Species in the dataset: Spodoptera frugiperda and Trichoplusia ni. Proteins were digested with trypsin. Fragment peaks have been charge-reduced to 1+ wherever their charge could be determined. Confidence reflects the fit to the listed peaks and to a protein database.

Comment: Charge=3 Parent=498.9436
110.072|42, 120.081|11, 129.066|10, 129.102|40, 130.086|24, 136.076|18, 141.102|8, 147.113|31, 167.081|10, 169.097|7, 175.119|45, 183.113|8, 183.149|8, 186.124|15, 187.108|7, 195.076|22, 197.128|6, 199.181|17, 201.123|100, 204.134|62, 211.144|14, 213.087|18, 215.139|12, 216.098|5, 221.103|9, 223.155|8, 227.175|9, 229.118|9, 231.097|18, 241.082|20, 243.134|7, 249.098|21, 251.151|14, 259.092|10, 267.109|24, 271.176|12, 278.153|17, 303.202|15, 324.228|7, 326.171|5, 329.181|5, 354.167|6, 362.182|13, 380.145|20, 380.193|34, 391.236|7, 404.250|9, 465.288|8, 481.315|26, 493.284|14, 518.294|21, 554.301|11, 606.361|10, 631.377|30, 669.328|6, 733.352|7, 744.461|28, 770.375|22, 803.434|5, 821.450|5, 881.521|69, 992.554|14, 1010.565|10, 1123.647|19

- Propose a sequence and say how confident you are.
  EEILEHLINTVGK (confidence 99%)

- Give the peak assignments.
  110.072 imm. H, 129.102 y1-18, 130.086 y1-17, 147.113 y1, 186.124 y2-18, 187.108 y2-17, 204.134 y2, 231.097 a2, 241.082 b2-18, 259.092 b2, 303.202 y3, 329.181 int INT, 354.167 b3-18, 362.182 int LEH-18, 380.193 int LEH, 404.250 y4, 518.294 y5, 631.377 y6, 733.352 b6-18, 744.461 y7, 881.521 y8, 992.554 y9-18, 1010.565 y9, 1123.647 y10